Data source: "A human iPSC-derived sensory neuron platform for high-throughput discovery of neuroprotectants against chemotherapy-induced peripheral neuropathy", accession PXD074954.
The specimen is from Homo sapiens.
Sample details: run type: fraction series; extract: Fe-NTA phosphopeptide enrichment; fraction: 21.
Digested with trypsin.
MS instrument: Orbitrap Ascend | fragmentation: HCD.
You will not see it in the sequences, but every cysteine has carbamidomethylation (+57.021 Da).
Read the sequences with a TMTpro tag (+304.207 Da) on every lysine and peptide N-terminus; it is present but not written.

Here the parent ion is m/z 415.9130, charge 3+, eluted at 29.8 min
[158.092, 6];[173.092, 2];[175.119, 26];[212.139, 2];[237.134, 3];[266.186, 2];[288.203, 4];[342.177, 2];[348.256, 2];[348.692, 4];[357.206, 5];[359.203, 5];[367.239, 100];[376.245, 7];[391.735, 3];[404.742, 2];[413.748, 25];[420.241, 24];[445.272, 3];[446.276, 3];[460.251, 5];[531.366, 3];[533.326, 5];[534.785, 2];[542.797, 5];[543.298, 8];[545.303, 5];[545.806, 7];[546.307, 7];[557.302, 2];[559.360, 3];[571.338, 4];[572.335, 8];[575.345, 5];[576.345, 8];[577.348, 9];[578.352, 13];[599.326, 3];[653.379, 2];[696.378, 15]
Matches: {"DIPRTPSR": "near certain"}
Molecular formula: C47[13C]7H93N15[15N]2O16; Theoretical neutral mass: 1244.7162 Da; Intensity explained: 36%; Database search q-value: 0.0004; From protein: Serine/arginine repetitive matrix protein 2 (SRRM2, Q9UQ35); Position in protein: 1468-1475; Taxon: Homo sapiens; Observed mass: 1244.717 Da; Stretches of unproven order: P3-R4, P6-S7
Assigned peaks:
[158.092, 6] = y1-NH3;[173.092, 2] = none;[175.119, 26] = y1;[212.139, 2] = none;[237.134, 3] = none;[266.186, 2] = none;[288.203, 4] = none;[342.177, 2] = y3-NH3;[348.256, 2] = none;[348.692, 4] = y6-NH3²⁺;[357.206, 5] = y6²⁺;[359.203, 5] = y3;[367.239, 100] = none;[376.245, 7] = none;[391.735, 3] = none;[404.742, 2] = y7-H2O²⁺;[413.748, 25] = y7²⁺;[420.241, 24] = b1;[445.272, 3] = none;[446.276, 3] = none;[460.251, 5] = y4;[531.366, 3] = none;[533.326, 5] = b2;[534.785, 2] = none;[542.797, 5] = none;[543.298, 8] = none;[545.303, 5] = none;[545.806, 7] = none;[546.307, 7] = none;[557.302, 2] = none;[559.360, 3] = none;[571.338, 4] = none;[572.335, 8] = none;[575.345, 5] = none;[576.345, 8] = none;[577.348, 9] = none;[578.352, 13] = none;[599.326, 3] = y5-NH3;[653.379, 2] = none;[696.378, 15] = y6-NH3